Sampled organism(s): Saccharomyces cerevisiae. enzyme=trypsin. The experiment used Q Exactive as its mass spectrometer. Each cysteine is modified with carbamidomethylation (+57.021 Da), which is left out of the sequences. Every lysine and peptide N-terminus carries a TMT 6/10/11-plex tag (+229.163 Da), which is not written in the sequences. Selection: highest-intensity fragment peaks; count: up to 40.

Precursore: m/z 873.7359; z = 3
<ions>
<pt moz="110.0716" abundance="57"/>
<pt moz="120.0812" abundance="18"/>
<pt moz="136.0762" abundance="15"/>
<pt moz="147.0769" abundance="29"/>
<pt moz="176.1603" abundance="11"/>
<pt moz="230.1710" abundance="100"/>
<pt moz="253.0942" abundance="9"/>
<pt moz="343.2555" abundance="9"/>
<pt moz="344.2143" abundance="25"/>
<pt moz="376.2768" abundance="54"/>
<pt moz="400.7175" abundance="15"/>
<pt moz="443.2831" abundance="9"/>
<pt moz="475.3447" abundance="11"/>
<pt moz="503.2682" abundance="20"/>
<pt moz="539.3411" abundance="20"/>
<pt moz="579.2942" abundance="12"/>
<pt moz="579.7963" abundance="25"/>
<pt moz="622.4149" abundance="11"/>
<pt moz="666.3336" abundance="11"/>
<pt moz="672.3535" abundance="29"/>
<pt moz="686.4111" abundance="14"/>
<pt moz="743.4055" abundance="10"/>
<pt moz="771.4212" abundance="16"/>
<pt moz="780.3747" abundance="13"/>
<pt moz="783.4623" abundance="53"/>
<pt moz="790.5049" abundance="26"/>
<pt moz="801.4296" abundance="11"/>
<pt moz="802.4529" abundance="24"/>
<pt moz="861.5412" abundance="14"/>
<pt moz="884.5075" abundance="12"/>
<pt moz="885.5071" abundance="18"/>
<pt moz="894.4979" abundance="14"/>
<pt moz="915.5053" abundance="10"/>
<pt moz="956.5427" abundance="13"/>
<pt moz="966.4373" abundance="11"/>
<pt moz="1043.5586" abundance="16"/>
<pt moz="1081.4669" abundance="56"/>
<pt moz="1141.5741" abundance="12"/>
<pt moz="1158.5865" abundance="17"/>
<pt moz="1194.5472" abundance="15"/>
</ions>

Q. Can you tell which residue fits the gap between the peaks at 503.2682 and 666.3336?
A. The match is tyrosine (Y): gap 163.0654, residue mass 163.0633.

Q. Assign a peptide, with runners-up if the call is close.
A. GTDYNADDLM(ox)HDDQPFYK
Conf.: 95%

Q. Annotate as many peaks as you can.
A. 230.1710 tag ion, 110.0716 imm H, 1081.4669 b8, 376.2768 y1, 783.4623 y4, 539.3411 y2, 503.2682 b3, 120.0812 imm F, 136.0762 imm Y, 1194.5472 b9, 686.4111 y3, 894.4979 y5-NH3, 780.3747 b5, 1141.5741 y7, 966.4373 b7, 666.3336 b4, 253.0942 internal-HD